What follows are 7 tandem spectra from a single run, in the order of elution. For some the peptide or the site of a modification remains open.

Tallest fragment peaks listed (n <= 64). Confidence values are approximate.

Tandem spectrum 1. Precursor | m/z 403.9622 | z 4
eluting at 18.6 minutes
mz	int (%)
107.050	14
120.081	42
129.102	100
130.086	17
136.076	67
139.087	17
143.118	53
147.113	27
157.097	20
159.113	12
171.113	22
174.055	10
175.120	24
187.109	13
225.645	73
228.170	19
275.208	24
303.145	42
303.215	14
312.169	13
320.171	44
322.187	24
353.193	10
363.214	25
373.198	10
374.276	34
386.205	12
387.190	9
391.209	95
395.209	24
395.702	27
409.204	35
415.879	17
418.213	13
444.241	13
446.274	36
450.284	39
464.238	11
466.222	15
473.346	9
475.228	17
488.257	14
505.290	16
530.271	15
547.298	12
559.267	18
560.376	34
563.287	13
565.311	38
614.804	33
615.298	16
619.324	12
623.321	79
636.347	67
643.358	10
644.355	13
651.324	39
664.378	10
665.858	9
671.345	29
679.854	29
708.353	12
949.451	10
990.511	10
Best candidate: YRAPYT[-18.0106]TNVDFRK (45%); or YRAPYTT[-18.0106]NVDFRK (40%)
Too few site-determining ions to place the modification firmly.
Protein match: Succinate CoA transferase (Amuc_0206, B2UMA1); Position in protein: 79-91
Ions assigned under the best match:
m/z 129.102: y1-H2O
m/z 391.209: b3
m/z 225.645: y3++
m/z 136.076: Y immonium
m/z 320.171: b2
m/z 303.145: b2-NH3
m/z 120.081: F immonium
m/z 651.324: b5
m/z 450.284: y3
m/z 565.311: y4
m/z 409.204: b7-H2O++
m/z 147.113: y1
m/z 363.214: a3
m/z 475.228: b8++
m/z 130.086: y1-NH3
m/z 466.222: b8-H2O++
m/z 488.257: b4
m/z 303.215: y2
m/z 563.287: y9++
m/z 418.213: b7++
m/z 547.298: y4-H2O
m/z 664.378: y5
m/z 949.451: b8
m/z 373.198: b3-H2O

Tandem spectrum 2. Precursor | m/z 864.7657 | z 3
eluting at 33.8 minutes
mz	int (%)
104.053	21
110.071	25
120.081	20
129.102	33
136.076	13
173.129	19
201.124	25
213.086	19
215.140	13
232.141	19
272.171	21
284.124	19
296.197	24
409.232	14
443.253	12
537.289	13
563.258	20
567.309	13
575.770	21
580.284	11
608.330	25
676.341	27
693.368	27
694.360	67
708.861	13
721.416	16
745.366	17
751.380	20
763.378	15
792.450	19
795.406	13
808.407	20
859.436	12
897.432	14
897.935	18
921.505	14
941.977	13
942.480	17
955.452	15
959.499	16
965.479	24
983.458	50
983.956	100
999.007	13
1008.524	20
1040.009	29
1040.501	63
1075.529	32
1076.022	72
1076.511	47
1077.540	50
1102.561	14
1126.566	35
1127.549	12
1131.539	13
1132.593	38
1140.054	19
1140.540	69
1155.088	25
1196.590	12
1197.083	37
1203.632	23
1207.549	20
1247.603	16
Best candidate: unidentified

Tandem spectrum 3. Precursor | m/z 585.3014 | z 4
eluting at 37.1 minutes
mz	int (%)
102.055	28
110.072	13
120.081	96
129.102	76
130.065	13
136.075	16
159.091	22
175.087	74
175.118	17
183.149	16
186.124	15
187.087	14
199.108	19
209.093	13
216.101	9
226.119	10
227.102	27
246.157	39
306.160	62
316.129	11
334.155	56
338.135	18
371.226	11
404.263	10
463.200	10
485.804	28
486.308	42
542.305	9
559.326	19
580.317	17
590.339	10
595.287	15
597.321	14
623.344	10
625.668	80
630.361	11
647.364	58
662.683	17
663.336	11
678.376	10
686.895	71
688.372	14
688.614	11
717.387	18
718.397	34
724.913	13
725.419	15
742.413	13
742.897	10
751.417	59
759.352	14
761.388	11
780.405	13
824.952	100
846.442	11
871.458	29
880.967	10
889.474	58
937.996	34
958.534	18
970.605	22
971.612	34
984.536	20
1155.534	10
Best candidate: FWEPEFEGTRLNLAGWTRK picked at isotope +1 (99%)
Mods: none; Theoretical neutral mass: 2336.1702 Da; Matched intensity: 58%; Protein match: NADH:flavin oxidoreductase/NADH oxidase (Amuc_1951, B2UNP8); Position in protein: 265-283
Ions assigned:
m/z 824.952: y14++
m/z 120.081: F immonium
m/z 625.668: y16+++
m/z 129.102: y1-H2O
m/z 686.895: y12++
m/z 306.160: a2
m/z 751.417: y13++
m/z 647.364: y5
m/z 889.474: y15++
m/z 334.155: b2
m/z 718.397: y6
m/z 937.996: y16++
m/z 102.055: E immonium
m/z 227.102: internal-EP
m/z 159.091: W immonium
m/z 199.108: internal-EP-CO
m/z 742.413: y13-H2O++
m/z 209.093: internal-EP-H2O
m/z 316.129: internal-WE
m/z 463.200: b3
m/z 880.967: y15-NH3++
m/z 590.339: y4
m/z 678.376: y12-NH3++
m/z 404.263: y3
m/z 742.897: y13-NH3++

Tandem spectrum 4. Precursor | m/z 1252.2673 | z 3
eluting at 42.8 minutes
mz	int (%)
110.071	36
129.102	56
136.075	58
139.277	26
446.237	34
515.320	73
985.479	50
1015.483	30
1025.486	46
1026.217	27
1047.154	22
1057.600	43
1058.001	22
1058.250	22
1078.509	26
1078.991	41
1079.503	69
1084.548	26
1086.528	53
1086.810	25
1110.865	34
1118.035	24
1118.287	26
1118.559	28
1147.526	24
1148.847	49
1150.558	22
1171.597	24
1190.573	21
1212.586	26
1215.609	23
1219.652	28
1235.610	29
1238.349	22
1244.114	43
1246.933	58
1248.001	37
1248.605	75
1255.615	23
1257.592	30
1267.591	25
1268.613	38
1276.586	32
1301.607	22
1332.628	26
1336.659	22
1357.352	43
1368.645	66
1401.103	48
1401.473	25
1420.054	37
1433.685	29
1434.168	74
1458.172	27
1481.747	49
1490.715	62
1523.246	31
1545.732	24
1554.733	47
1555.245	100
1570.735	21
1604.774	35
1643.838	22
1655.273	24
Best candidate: unassigned

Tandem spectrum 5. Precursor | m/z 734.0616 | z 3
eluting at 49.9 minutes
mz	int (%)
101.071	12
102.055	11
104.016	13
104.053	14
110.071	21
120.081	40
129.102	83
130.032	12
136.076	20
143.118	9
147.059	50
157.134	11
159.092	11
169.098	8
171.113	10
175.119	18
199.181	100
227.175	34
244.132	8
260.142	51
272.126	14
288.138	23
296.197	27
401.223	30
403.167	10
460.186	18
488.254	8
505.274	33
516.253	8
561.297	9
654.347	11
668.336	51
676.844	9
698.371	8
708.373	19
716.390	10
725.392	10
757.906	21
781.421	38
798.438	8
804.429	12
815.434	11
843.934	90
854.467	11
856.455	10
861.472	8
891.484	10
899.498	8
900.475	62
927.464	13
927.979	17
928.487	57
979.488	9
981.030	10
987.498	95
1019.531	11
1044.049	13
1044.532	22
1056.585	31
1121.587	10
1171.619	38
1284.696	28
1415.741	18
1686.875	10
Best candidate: ILC[+71.0371]IGDVMLDKFLYGSVSR (90%)
Mods: propionamide on C3; Theoretical neutral mass: 2199.1432 Da; Precursor error: +9.0 ppm; Matched intensity: 68%; Protein match: Bifunctional protein HldE (hldE, B2UNE1); Position in protein: 16-34
Ions assigned:
m/z 199.181: a2
m/z 987.498: y17++
m/z 843.934: y15++
m/z 900.475: y16++
m/z 928.487: y8
m/z 668.336: y6
m/z 260.142: internal-LC[+71.0371]-CO
m/z 120.081: F immonium
m/z 781.421: y7
m/z 1171.619: y10
m/z 227.175: b2
m/z 505.274: y5
m/z 1056.585: y9
m/z 401.223: b3
m/z 1284.696: y11
m/z 288.138: internal-LC[+71.0371]
m/z 757.906: y13++
m/z 136.076: Y immonium
m/z 708.373: y12++
m/z 460.186: internal-C[+71.0371]IGD
m/z 175.119: y1
m/z 1415.741: y12
m/z 104.053: M immonium
m/z 272.126: internal-GDV
m/z 1044.049: y18++
m/z 815.434: y14++
m/z 171.113: internal-IG
m/z 403.167: internal-GDVM
m/z 1686.875: y15
m/z 143.118: internal-IG-CO
m/z 244.132: y5-H2O++
m/z 488.254: y5-NH3

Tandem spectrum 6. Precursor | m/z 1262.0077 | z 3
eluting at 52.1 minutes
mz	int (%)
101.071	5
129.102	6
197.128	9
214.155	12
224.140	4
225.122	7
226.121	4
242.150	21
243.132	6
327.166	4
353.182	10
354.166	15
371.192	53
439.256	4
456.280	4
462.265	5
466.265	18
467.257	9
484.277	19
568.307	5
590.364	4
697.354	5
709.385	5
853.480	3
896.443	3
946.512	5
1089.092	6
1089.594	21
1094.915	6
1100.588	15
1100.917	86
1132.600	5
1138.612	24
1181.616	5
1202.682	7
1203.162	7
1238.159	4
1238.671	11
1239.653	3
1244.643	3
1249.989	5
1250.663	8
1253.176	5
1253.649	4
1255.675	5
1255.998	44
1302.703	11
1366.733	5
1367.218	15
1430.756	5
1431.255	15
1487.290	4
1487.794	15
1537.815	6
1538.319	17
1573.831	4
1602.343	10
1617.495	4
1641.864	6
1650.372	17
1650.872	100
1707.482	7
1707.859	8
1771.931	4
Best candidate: QLELPGATLQEQAQ[+0.9840]VSAQMTEAQKISGELIKSLSR (50%); or QLELPGATLQEQAQVSAQMTEAQ[+0.9840]KISGELIKSLSR (20%); or QLELPGATLQEQ[+0.9840]AQVSAQMTEAQKISGELIKSLSR (5%)
Too few site-determining ions to place the modification firmly.
Ions assigned under the best match:
m/z 1650.872: y31++
m/z 371.192: b3
m/z 1255.998: p-H2O+++
m/z 1138.612: y21++
m/z 242.150: b2
m/z 484.277: b4
m/z 466.265: b4-H2O
m/z 1538.319: y28++
m/z 1367.218: y25++
m/z 354.166: b3-NH3
m/z 1431.255: y26++
m/z 1487.794: y27++
m/z 214.155: a2
m/z 1238.671: y23++
m/z 1302.703: y24++
m/z 1602.343: y30++
m/z 353.182: b3-H2O
m/z 467.257: b4-NH3
m/z 1203.162: y22++
m/z 225.122: b2-NH3
m/z 1641.864: y31-H2O++
m/z 1089.092: y20++
m/z 101.071: a1
m/z 709.385: b7
m/z 462.265: y4
m/z 1573.831: y29++
m/z 1771.931: y33++
m/z 590.364: y5
m/z 327.166: internal-PGAT
m/z 226.121: internal-PGA
m/z 224.140: b2-H2O

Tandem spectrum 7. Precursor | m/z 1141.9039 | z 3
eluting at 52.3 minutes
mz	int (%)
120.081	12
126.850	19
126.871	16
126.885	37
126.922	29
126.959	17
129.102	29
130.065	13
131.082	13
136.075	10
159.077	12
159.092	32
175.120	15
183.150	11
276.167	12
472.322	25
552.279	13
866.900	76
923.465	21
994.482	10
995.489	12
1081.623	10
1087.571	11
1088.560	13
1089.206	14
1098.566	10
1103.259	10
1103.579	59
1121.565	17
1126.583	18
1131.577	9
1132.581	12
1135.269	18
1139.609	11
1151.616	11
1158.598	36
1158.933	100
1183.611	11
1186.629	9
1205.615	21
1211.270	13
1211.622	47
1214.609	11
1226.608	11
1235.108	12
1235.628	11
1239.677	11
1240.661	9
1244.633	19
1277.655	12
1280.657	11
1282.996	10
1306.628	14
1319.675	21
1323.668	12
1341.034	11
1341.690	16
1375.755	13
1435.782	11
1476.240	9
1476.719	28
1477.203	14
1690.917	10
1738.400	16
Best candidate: none found

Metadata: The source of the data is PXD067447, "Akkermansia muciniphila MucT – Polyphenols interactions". This one is from Akkermansia muciniphila ATCC BAA-835. Experimental condition: strain: MucT (ATCC BAA-835); material: cells; medium: basal medium; treatment: vehicle control; time: 21 h. The proteins were cleaved with trypsin. For these measurements the instrument was Orbitrap Exploris 480 and fragmentation was done by HCD.